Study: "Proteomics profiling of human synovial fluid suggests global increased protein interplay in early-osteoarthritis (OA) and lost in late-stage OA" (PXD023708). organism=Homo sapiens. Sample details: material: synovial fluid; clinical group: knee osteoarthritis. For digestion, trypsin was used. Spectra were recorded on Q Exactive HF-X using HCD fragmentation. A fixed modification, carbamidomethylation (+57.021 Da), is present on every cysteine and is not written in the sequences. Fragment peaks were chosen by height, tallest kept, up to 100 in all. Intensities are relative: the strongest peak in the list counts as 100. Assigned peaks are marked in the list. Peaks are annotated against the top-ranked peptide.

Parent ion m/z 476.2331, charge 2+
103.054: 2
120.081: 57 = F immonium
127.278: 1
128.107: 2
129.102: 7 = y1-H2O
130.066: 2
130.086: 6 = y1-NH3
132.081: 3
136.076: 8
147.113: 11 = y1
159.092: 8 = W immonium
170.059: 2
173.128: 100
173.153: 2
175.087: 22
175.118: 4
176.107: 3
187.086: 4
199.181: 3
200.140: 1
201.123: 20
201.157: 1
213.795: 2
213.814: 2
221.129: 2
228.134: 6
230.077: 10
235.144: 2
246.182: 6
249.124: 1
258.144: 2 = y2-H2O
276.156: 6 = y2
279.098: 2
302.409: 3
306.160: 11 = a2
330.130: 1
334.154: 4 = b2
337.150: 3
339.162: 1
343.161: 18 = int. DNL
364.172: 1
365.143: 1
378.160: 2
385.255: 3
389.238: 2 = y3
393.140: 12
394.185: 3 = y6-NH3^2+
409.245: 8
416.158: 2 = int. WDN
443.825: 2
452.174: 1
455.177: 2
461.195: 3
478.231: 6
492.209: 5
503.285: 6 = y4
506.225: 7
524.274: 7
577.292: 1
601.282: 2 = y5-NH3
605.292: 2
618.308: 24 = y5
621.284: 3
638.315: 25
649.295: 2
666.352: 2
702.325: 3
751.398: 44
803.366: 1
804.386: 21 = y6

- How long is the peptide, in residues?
  It has 7 residues.

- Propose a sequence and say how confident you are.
  FWDNLEK [0.99]

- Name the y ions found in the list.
  y1, y2, y3, y4, y5 and y6.